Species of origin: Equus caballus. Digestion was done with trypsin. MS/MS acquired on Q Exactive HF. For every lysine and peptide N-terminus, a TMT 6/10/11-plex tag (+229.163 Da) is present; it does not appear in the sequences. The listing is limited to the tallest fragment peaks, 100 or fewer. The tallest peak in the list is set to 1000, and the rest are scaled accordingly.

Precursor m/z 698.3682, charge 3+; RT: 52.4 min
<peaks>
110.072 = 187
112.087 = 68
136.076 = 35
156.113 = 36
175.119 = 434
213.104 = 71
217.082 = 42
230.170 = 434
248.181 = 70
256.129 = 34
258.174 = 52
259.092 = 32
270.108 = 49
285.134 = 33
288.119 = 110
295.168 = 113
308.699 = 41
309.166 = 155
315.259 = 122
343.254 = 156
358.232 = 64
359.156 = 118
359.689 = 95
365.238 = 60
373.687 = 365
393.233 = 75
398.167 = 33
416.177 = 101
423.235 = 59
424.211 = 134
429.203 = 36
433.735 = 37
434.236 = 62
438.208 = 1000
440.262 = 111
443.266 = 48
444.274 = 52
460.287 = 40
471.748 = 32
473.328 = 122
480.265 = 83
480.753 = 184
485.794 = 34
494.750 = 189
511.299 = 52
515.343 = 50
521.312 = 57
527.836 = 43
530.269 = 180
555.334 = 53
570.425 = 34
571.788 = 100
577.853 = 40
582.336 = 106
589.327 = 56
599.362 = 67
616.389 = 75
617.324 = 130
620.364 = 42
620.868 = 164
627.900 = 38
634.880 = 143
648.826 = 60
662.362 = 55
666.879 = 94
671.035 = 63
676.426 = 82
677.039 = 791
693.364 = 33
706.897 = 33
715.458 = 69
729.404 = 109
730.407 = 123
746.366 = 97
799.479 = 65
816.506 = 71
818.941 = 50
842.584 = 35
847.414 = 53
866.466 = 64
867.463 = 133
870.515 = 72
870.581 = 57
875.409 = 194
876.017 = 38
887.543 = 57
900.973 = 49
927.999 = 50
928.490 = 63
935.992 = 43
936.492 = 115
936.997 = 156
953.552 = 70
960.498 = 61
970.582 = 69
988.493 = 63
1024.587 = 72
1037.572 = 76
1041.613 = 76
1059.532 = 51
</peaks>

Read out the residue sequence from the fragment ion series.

The neutral mass calculated from the precursor m/z 698.3682 and charge 3+ is 2092.083 Da.

y series, read from the C-terminus, starting from water plus a proton (19.018):
y1 175.119: +156.101 = R
y? 515.343: +340.224 = residues left unassigned
y? 616.389: +101.046 = T
y? 715.458: +99.069 = V
y? 816.506: +101.048 = T
y? 887.543: +71.037 = A
Final y -> MH+: 1205.55 = residues left unassigned

For the b series, read from the N-terminus and start from a proton (1.007):
b1 393.233: +392.226 = Y with the terminal +229.16
b2 480.265: +87.032 = S
b3 617.324: +137.059 = H
b4 746.366: +129.042 = E
b5 875.409: +129.043 = E
b6 988.493: +113.084 = L/I
b7 1059.532: +71.039 = A

The complement of y 887.543 lies 147.02 from b 1059.532: M(+15.99)

Putting the steps together: YSHEELAM(+15.99)ATVT[gap 340.224]R. This is not a full sequence. Leu and Ile weigh the same, so both are written L.

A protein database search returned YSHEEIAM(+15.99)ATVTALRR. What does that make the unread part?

ALR accounts for the 340.224 gap (calc. 340.222).
Whole peptide: calculated 2092.094 Da, measured 2092.083.

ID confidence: 99%
Peak assignments: 175.119: y1, 515.343: y4, 258.174: y4^2, 616.389: y5, 308.699: y5^2, 715.458: y6, 358.232: y6^2, 816.506: y7, 887.543: y8, 444.274: y8^2, 393.233: b1, 480.265: b2, 617.324: b3, 309.166: b3^2, 746.366: b4, 373.687: b4^2, 875.409: b5, 438.208: b5^2, 988.493: b6, 494.750: b6^2, 1059.532: b7, 530.269: b7^2, 599.362: y5-17, 799.479: y7-17, 870.515: y8-17, 970.582: y9-64, 1041.613: y10-64, 429.203: b5-18^2, 365.238: a1, 589.327: a3, 847.414: a5, 960.498: a6, 677.039: parent-64^3, 110.072: H immonium, 112.087: R-17 immonium, 136.076: Y immonium, 230.170: intact tag